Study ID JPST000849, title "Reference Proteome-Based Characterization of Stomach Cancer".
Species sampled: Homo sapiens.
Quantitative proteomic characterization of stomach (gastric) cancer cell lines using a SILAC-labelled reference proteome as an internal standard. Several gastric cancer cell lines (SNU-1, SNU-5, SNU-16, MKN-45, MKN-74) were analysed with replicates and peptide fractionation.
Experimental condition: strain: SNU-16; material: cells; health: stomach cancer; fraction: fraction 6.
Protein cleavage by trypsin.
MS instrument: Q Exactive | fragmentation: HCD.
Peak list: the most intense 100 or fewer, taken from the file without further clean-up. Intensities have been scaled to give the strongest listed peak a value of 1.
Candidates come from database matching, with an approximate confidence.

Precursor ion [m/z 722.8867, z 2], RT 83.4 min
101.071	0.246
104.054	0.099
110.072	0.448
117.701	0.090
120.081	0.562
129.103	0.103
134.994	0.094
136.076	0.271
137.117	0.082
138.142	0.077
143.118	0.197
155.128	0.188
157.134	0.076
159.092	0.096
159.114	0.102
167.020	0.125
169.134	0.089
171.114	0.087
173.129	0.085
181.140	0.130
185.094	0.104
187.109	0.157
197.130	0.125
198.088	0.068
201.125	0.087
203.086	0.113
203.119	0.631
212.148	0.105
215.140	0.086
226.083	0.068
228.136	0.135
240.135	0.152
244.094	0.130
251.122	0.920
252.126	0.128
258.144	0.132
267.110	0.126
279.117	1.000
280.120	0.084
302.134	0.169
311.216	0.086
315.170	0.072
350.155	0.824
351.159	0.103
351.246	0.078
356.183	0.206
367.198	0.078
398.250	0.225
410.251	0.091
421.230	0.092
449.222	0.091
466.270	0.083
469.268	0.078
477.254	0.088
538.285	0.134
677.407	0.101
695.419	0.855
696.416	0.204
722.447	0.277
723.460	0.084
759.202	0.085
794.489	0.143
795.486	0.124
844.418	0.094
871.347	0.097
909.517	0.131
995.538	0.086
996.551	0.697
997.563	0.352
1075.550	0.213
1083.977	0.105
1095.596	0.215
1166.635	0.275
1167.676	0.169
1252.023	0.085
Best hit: FMAVSDVPSLSVGK(+8) - secure, 99%
PTMs: a heavy SILAC label on K14
Elemental formula: C58[13C]6H105N13[15N]2O20S
Theoretical neutral mass: 1443.7523 Da
Share of listed intensity explained: 57%
Cleavages seen: 10 of 13
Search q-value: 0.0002
Order not shown by the fragments: F1-M2, P8-L10
Fragment matches:
104.054	M immonium
120.081	F immonium
137.117	y1-H2O
143.118	internal-AV-CO
155.128	y1
159.114	internal-VS-CO
169.134	internal-VP-CO
171.114	internal-AV
173.129	internal-SL-CO
185.094	internal-PS
187.109	internal-VS
197.130	internal-VP
201.125	internal-SL
203.086	internal-MA
212.148	y2
240.135	internal-AVS-H2O
251.122	a2
252.126	a2 iso1
258.144	internal-AVS
279.117	b2
280.120	b2 iso1
302.134	internal-VSD
311.216	y3
350.155	b3
351.159	b3 iso1
398.250	y4
421.230	a4
449.222	b4
677.407	y7-H2O
695.419	y7
794.489	y8
795.486	y8 iso1
909.517	y9
996.551	y10